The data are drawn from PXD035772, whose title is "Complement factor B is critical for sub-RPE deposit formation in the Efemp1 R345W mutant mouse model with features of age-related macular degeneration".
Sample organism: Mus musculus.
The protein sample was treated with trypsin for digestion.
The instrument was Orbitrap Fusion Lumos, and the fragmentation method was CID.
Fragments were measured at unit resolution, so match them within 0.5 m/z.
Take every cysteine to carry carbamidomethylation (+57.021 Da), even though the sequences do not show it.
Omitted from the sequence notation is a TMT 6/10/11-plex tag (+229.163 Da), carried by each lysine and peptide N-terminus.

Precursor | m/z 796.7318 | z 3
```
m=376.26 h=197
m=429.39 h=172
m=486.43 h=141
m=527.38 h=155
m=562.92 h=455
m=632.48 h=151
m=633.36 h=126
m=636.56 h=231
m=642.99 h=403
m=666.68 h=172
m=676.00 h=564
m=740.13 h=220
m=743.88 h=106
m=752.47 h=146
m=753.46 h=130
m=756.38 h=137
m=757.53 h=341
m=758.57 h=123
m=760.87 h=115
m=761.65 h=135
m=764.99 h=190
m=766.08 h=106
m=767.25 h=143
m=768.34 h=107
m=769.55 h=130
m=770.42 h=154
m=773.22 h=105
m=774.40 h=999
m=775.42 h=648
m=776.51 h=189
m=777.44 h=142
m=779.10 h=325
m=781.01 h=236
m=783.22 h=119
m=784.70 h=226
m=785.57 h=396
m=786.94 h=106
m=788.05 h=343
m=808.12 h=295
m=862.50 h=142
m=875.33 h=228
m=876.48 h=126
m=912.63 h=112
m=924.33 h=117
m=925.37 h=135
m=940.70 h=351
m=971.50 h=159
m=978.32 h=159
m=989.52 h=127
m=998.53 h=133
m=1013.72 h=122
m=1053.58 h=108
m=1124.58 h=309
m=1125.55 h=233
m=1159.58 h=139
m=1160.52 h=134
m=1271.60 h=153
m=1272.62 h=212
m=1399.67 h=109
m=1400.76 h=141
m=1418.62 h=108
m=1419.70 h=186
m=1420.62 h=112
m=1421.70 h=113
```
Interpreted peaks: y1 (376.26); y5 (774.40); y6 (875.33); y7 (989.52); b4 (632.48); b6 (924.33); b7 (1053.58); b8 (1124.58); b8(2+) (562.92); b9 (1271.60); b9(2+) (636.56); b10 (1399.67); b11(2+) (757.53); b12(2+) (808.12); y5-H2O (756.38); y7-H2O (971.50); b15-H2O(2+) (940.70); y5 iso1 (775.42); y6 iso1 (876.48); b8 iso1 (1125.55)
Candidate peptides:
  ALSMYEEAFQNTPEGDK (confidence 0.99)
Mods: only the fixed ones
Elemental formula: C99[13C]8H164N22[15N]2O35S
Theoretical neutral mass: 2387.1721 Da
Bond coverage: 9 of 16
Neutral mass: 2387.174 Da
Order not shown by the fragments: A1-M4, Y5-E6, P13-D16